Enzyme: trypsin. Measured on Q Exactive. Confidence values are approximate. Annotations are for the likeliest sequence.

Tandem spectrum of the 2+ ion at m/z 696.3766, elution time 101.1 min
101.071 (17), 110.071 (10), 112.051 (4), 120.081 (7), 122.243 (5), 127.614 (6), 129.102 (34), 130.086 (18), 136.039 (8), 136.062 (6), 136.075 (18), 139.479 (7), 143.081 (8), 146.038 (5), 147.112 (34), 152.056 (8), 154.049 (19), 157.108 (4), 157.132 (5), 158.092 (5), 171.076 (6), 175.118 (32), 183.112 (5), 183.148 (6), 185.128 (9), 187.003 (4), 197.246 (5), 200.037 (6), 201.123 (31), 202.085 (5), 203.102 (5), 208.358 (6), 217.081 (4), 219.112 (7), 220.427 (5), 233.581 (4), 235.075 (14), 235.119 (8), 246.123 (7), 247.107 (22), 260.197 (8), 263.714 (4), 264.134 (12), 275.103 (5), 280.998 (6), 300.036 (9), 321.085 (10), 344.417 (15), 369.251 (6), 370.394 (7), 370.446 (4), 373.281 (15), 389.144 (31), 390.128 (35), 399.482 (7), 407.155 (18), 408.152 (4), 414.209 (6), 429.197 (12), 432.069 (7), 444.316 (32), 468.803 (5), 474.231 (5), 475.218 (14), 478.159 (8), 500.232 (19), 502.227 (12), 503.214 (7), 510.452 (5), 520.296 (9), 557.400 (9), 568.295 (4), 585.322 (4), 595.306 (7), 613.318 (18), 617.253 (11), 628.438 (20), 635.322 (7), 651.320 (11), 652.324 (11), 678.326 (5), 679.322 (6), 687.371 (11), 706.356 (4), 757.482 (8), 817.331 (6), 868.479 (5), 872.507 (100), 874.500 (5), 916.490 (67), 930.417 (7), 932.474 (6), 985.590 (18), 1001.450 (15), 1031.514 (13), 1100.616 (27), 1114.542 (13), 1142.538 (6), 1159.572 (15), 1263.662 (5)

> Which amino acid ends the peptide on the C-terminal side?
Lysine, i.e. K.

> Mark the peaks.
872.507 y_8
390.128 b_3-17
147.112 y_1
129.102 y_1-18
444.316 y_4
389.144 b_3-18
1100.616 y_10
628.438 y_6
136.075 immonium Y
985.590 y_9
407.155 b_3
130.086 y_1-17
101.071 a_1
1001.450 b_9-18
373.281 y_3
1114.542 b_10-18
429.197 internal IN[Deamidated]EA
502.227 b_4-18
264.134 a_2
617.253 b_5-18
687.371 prec-18^2
185.128 internal AI
557.400 y_5
260.197 y_2
757.482 y_7
503.214 b_4-17
930.417 b_8-18
369.251 internal AIAL
817.331 b_7-18
275.103 b_2-17
157.132 internal AI-28

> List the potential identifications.
- QYDIN[Deamidated]EAIALLK: 0.99